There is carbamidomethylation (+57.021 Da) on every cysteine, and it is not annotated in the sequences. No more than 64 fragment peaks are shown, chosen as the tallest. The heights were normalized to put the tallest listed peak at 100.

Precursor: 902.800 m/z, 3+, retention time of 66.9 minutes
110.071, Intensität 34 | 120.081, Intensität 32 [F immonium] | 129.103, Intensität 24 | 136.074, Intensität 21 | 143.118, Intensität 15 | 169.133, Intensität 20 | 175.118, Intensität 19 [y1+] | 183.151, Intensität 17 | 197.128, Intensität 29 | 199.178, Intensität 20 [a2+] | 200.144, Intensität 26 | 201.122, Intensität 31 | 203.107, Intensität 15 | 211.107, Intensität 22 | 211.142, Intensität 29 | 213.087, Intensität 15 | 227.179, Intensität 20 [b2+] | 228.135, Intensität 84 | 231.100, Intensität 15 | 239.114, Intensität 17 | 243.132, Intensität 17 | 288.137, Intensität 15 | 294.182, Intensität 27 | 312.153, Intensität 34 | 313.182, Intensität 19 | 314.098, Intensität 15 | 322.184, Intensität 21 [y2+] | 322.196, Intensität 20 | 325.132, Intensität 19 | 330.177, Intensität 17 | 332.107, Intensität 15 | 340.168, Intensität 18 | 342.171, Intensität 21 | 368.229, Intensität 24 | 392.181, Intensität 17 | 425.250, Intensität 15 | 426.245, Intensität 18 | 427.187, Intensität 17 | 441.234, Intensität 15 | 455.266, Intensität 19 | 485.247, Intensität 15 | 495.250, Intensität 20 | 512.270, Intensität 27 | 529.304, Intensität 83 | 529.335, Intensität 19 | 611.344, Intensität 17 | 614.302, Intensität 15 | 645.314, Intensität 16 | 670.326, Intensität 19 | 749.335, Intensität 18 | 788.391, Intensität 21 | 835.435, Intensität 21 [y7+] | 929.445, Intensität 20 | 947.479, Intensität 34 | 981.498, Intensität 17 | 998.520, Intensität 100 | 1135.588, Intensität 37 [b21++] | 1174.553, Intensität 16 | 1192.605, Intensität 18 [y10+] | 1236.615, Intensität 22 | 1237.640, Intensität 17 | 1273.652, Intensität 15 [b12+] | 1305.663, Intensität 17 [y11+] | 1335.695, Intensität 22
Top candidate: LLDSELTETLSAQLELDKAAQDFR
Confidence: strong, 90%
Other contenders: none in contention
Modified residues: none
Monoisotopic mass: 2705.3760 Da
Share of listed intensity explained: 15%
Backbone bonds with an ion: 8 of 23
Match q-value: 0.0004
Protein: Coiled-coil domain-containing protein 39 (Ccdc39, Q9D5Y1)
Taxon: Mus musculus
Order not fixed by the main ion series: D3-A12, E15-D17, K18-Q21

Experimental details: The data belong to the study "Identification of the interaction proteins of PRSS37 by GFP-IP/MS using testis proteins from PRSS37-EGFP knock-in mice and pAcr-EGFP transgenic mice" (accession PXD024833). The material is from Mus musculus. Proteolysis was carried out with trypsin. MS used: TripleTOF 5600.